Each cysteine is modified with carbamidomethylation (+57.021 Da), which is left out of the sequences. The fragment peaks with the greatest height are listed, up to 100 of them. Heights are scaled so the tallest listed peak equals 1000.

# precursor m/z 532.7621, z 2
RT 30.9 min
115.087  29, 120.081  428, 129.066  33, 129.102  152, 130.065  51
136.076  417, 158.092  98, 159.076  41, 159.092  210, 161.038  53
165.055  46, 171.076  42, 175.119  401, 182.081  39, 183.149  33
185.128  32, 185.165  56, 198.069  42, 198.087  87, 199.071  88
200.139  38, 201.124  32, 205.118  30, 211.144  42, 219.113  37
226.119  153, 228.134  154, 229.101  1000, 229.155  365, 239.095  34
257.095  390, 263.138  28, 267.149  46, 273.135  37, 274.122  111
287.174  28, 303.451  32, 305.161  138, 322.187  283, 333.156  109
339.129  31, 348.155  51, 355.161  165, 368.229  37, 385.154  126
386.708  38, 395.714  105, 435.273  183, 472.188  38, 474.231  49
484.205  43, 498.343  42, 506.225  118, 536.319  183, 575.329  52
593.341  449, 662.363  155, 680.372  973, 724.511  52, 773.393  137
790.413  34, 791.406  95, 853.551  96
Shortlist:
* CLQ[-17.0265]SGTLFR: fair
Measured neutral mass: 1063.510 Da
Peak annotations: y1 175.119 | y2 322.187 | y3 435.273 | y4 536.319 | y5 593.341 | y6 680.372 | y7 791.406 | b2 274.122 | b3 385.154 | b4 472.188 | y1-NH3 158.092 | y2-NH3 305.161 | y5-H2O 575.329 | y6-H2O 662.363 | y7-H2O 773.393 | internal-GT 159.076 | internal-Q[-17.0265]S-CO 171.076 | internal-Q[-17.0265]S 199.071 | immonium F 120.081

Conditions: The sample was taken from Homo sapiens. Sample details: material: sputum. Protease for the digest: trypsin. Tandem mass spectra were obtained on Q Exactive HF.